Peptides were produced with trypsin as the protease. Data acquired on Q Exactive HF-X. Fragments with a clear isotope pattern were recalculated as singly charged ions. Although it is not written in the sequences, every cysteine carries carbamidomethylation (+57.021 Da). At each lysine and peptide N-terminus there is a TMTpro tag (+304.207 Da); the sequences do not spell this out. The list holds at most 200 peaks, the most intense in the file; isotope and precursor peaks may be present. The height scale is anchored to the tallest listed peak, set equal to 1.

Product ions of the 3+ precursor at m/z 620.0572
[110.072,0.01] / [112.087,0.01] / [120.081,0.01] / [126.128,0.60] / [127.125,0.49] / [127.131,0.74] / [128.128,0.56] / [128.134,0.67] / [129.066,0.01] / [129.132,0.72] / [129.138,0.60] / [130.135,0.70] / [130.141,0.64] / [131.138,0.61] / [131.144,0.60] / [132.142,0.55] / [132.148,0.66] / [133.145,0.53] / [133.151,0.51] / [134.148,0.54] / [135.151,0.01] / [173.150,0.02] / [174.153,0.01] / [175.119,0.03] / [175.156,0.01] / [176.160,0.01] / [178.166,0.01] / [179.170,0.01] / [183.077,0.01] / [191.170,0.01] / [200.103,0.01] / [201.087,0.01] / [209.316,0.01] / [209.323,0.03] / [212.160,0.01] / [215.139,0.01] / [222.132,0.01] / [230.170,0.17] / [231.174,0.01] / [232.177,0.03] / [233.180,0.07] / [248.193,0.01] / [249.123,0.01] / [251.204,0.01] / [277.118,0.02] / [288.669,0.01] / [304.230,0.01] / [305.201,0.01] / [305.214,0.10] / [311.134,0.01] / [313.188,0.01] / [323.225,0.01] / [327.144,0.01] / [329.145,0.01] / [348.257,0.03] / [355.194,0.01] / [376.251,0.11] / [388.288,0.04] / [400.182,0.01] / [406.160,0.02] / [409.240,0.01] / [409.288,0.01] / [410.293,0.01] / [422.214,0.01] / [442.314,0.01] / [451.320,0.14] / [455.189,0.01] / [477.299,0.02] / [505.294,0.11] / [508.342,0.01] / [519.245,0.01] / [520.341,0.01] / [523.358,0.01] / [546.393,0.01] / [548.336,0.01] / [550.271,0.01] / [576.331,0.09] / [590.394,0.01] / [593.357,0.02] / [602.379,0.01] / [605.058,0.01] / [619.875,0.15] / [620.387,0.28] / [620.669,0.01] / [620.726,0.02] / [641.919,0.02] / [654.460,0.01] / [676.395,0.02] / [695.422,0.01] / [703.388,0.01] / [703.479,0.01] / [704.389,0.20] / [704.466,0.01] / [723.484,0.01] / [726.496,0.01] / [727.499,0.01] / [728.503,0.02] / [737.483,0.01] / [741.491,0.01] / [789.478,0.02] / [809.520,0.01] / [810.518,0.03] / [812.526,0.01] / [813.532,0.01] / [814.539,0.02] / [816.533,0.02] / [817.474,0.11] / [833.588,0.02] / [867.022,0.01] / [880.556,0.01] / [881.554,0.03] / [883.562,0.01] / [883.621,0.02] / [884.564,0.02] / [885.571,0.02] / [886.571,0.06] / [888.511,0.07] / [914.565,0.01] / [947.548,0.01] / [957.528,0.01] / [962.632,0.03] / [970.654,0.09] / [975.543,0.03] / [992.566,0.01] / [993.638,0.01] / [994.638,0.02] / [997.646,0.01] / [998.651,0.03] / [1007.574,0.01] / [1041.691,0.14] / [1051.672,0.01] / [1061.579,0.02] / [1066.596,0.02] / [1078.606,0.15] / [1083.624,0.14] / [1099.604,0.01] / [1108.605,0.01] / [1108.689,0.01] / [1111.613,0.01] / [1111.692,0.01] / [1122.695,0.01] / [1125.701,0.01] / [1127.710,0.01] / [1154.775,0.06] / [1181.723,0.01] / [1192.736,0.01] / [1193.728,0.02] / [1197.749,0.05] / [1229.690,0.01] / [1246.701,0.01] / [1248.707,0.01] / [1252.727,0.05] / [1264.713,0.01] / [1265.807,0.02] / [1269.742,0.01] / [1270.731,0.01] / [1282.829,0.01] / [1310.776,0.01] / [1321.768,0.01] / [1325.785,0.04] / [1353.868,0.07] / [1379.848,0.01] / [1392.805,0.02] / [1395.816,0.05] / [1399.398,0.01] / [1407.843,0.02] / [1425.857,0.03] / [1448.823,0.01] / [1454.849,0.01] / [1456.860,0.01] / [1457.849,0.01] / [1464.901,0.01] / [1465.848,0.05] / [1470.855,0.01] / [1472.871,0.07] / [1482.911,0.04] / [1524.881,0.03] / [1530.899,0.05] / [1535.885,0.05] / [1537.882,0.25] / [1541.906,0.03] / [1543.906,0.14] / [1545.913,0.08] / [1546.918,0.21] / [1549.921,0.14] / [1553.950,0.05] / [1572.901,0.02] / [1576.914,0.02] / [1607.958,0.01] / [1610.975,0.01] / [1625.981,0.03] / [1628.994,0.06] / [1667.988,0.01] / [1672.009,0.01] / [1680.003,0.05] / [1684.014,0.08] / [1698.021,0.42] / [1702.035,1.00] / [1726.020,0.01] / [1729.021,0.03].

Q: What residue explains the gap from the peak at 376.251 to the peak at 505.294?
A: A gap of 129.043 fits glutamate (E), residue mass 129.043.

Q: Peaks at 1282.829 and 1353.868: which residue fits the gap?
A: Gap 71.039: alanine (A), residue mass 71.037.

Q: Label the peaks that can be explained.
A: tag reporter = 127.131; tag reporter = 129.132; tag reporter = 130.135; tag reporter = 128.134; tag reporter = 132.148; tag reporter = 130.141; tag reporter = 131.138; tag reporter = 126.128; tag reporter = 131.144; tag reporter = 129.138; tag reporter = 128.128; tag reporter = 132.142; tag reporter = 134.148; tag reporter = 133.145; tag reporter = 133.151; tag reporter = 127.125; b4 = 704.389; y4 = 1041.691; y1 = 451.320; b2 = 505.294; b1 = 376.251; b5 = 817.474; tag ion = 305.214; y3 = 970.654; b3 = 576.331; b6 = 888.511; y7 = 1353.868; y5 = 1154.775; y8 = 1482.911; a1 = 348.257; b7 = 975.543; y2 = 883.621; a4 = 676.395; b8 = 1407.843; y6-NH3 = 1265.807; a2 = 477.299; a5 = 789.478; y6²⁺ = 641.919; y2²⁺ = 442.314; a8 = 1379.848; a3 = 548.336; int(EAQ) = 329.145; y6 = 1282.829; int(EAQ-H2O) = 311.134; int(IASK) = 704.466; y8-H2O = 1464.901; b8-H2O²⁺ = 695.422; tag reporter = 135.151; int(AQI) = 313.188; b7-H2O = 957.528; a7 = 947.548

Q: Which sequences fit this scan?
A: AEAQIASKK (0.99)

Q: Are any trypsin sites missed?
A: 1; cleavage was missed after K8.

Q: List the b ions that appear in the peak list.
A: b1, b2, b3, b4, b5, b6, b7 and b8.